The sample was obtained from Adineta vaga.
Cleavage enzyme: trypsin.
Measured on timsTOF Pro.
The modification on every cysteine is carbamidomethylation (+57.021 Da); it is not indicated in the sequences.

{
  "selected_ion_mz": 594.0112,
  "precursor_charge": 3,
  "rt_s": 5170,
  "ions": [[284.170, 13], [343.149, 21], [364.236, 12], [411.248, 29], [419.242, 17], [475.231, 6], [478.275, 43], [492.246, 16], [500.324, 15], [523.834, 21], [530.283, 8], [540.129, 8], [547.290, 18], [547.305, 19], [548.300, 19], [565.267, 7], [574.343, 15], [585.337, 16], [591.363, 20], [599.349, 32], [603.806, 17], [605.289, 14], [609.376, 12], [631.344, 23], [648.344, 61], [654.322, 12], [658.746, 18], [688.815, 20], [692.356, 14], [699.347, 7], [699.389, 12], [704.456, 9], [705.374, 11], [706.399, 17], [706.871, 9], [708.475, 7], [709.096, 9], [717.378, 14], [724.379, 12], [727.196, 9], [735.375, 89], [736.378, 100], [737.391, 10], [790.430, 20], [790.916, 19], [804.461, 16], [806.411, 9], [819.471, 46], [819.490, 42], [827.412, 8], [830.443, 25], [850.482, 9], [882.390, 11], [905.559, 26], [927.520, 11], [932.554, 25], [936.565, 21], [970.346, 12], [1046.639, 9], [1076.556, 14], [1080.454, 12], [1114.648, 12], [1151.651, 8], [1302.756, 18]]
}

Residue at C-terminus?
Arginine, symbol R.

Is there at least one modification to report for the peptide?
No.

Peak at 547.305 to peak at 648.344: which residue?
That is a gap of 101.039, so it matches threonine (T) (residue mass 101.048).

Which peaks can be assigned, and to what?
419.242 (y3 +FPR) | 547.305 (y4 +Q) | 648.344 (y5 +T) | 735.375 (y6 +S) | 1076.556 (y9 +DLL) | 1302.756 (y11 +II) | 478.275 (b4) | 591.363 (b5 +I) | 704.456 (b6 +I) | 819.471 (b7 +D) | 932.554 (b8 +L) | 717.378 (y6-H2O) | 830.443 (y7-H2O) | 530.283 (y9-NH3++) | 574.343 (b5-NH3) | 1114.648 (b10-H2O) | 364.236 (internal IHI)

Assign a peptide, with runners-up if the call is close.
LNIHIIDLLSTQFPR (confidence 0.99)

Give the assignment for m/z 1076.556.
m/z 1076.556 represents y9, namely the last 9 residues (DLLSTQFPR), charge 1+.